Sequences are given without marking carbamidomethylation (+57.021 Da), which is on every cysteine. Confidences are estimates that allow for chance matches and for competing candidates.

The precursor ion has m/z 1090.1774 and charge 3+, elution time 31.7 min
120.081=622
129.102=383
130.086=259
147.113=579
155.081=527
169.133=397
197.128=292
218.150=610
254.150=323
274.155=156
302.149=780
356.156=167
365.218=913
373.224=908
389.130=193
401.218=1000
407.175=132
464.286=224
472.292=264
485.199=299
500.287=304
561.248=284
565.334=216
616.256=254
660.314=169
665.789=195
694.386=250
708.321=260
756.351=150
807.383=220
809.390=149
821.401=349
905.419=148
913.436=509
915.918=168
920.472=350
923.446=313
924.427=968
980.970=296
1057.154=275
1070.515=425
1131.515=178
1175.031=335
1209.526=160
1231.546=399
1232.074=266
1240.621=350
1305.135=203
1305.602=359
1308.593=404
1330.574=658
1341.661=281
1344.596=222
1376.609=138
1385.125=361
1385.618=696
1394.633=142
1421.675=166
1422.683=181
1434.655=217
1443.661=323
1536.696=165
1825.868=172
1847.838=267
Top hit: VPGFVCFLSADDIPGSNETGLFNDETVFAK with a sodium ion in place of a proton (+21.982 Da); the site is not settled
Conf.: strong, 90%
Precursor neutral mass: 3267.510 Da
What each peak is: 147.113 y1 +K, 218.150 y2 +A, 365.218 y3 +F, 464.286 y4 +V, 565.334 y5 +T, 694.386 y6 +E, 923.446 y8 +ND, 1070.515 y9 +F, 1240.621 y11 +GL, 1341.661 y12 +T, 1825.868 y17, 913.436 y17^2, 1131.515 y21^2, 1175.031 y22^2 +S, 1385.125 y25^2 +CFL, 1434.655 y26^2 +V, 1536.696 y28^2 +GF, 1057.154 y29^3 +P, 197.128 b2 +VP, 254.150 b3 +G, 401.218 b4 +F, 500.287 b5 +V, 660.314 b6 +C, 807.383 b7 +F, 920.472 b8 +L, 1330.574 b12, 1443.661 b13 +I, 129.102 y1-H2O, 130.086 y1-NH3, 1376.609 y25-NH3^2, 169.133 a2, 373.224 a4, 472.292 a5, 155.081 int PG, 302.149 int PGF, 356.156 int PGSN, 407.175 int FVC, 485.199 int PGSNE, 561.248 int PGFVC, 708.321 int PGFVCF, 120.081 imm(F), 1385.618 y25^2+i

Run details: Protease used: trypsin. Note that the instrument was Orbitrap Exploris 480.